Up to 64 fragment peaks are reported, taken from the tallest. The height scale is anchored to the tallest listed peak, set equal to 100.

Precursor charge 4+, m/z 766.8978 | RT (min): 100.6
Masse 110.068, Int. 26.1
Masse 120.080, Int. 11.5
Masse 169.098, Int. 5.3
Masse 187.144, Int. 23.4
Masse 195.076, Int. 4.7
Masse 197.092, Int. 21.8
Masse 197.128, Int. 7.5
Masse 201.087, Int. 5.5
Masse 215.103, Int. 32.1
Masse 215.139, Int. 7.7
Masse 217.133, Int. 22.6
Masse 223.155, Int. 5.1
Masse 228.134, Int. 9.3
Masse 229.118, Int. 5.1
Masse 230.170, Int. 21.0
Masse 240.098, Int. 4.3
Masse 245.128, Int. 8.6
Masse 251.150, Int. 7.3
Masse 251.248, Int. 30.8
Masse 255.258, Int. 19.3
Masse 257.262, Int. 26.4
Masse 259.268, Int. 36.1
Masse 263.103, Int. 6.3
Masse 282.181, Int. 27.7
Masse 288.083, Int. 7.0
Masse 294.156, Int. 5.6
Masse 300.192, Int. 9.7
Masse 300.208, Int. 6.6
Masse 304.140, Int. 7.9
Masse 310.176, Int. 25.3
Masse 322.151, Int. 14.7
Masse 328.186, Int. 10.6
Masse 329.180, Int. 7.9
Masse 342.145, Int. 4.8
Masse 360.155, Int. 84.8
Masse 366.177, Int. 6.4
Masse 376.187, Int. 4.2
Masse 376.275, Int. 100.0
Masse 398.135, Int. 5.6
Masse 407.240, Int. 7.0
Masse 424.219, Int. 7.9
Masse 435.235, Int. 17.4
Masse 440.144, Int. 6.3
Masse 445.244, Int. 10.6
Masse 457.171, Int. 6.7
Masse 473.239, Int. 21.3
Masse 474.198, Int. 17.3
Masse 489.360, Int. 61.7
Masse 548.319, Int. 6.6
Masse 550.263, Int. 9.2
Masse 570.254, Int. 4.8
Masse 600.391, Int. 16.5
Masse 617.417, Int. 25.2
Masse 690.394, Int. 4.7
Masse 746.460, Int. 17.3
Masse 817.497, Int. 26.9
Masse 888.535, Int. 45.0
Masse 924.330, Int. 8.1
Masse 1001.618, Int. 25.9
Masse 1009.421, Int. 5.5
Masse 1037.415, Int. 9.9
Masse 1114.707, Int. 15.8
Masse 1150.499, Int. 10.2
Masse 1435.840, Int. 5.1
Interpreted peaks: 376.275 is y1 +K[+229.1629]; 489.360 is y2 +L; 617.417 is y3 +Q; 746.460 is y4 +E; 817.497 is y5 +A; 888.535 is y6 +A; 1001.618 is y7 +I; 1114.707 is y8 +L; 1435.840 is y11 +PSH; 215.103 is b2 +[+42.0106]-AT; 328.186 is b3 +I; 600.391 is y3-NH3; 197.092 is b2-H2O; 310.176 is b3-H2O; 424.219 is b4-H2O; 300.192 is a3; 187.144 is int(TI-CO); 197.128 is int(TI-H2O); 201.087 is int(AE); 215.139 is int(TI); 217.133 is int(PF-CO); 223.155 is int(HL-CO); 228.134 is int(IN); 229.118 is int(DL); 245.128 is int(PF); 251.150 is int(HL); 263.103 is int(FD); 288.083 is int(GDD); 304.140 is int(PSH-H2O); 322.151 is int(PSH); 329.180 is int(TIN); 360.155 is int(PFD); 376.187 is int(FDL); 435.235 is int(PSHL); 473.239 is int(PFDL); 474.198 is int(NPFD); 548.319 is int(PSHLI); 120.080 is imm F; 230.170 is whole tag
Ranking:
1. [+42.0106]-ATINPFDLLGDDAEDPSHLIAAEQLK[+229.1629] (90%)
Modifications: acetylation on the N-terminus and a TMT 6/10/11-plex tag on K26; Calculated mass: 3063.5604 Da; Error: +0.6 ppm; Bonds covered: 11 of 25; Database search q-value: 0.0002; Stretches of unproven order: A1-T2, N4-D15, P16-H18

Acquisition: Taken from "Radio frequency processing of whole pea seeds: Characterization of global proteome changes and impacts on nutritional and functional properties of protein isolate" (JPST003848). organism=Lathyrus oleraceus subsp. oleraceus. Conditions of this sample: material: seed protein isolate. The digesting enzyme was trypsin. MS/MS acquired on Q Exactive.